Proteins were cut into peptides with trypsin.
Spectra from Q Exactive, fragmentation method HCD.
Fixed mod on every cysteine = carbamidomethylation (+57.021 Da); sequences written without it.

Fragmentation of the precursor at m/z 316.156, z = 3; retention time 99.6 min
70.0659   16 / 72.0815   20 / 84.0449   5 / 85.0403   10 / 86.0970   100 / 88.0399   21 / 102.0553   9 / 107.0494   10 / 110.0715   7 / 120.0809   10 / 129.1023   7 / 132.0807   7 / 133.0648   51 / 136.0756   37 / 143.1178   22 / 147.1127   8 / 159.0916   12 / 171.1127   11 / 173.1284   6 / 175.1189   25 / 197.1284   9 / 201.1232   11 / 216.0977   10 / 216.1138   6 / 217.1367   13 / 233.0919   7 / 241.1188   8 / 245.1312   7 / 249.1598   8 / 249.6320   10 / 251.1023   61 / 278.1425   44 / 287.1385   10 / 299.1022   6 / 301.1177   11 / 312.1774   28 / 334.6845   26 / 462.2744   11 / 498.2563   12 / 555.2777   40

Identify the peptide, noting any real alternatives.
DYLGWHR
Confidence: confident, 99%

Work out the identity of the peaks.
86.0970  imm(L/I)
88.0399  a1
110.0715  imm(H)
136.0756  imm(Y)
143.1178  int LG-CO
159.0916  imm(W)
171.1127  int LG
175.1189  y1
241.1188  y3-NH3^2
249.6320  y3^2
251.1023  a2
278.1425  y4^2
312.1774  y2
334.6845  y5^2
498.2563  y3
555.2777  y4

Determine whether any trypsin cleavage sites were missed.
None.

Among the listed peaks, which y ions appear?
y1, y2, y3, y4 and y5.